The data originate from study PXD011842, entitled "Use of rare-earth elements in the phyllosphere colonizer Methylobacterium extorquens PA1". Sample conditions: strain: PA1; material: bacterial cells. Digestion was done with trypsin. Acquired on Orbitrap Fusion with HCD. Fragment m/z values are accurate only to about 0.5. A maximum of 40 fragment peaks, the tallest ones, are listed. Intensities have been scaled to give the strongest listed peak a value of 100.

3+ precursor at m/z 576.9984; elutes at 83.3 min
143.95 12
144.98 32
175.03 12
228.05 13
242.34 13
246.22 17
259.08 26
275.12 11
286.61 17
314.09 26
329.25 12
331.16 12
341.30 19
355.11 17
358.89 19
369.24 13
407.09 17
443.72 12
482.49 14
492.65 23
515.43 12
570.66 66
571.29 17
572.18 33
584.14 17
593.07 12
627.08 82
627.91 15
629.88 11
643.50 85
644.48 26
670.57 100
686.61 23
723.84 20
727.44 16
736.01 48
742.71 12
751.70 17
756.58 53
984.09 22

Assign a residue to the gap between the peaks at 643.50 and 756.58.
They sit 113.08 apart, and that matches leucine or isoleucine (L/I) (residue mass 113.08).

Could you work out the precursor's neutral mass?
Applying (m/z − 1.00728) × 3 yields 1727.973 Da.

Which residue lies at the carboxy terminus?
K = lysine.

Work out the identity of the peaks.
{"515.43": "y(4)", "643.50": "y(6)", "756.58": "y(7)", "492.65": "y(9)++", "570.66": "y(11)++", "627.08": "y(12)++", "670.57": "y(13)++", "736.01": "y(14)++", "144.98": "b(2)", "259.08": "b(3)", "572.18": "y(5) or b(6)-H2O", "571.29": "parent-H2O+++", "644.48": "y(6) M+1"}

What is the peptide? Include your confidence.
SGNMSLGVNLLAGLVRK (prob. 0.99)

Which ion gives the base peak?
m/z 670.57: y(13)++, the last 13 residues (SLGVNLLAGLVRK), charge 2+.

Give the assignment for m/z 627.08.
m/z 627.08 is assigned as y(12)++, that is, the last 12 residues (LGVNLLAGLVRK), charge 2+.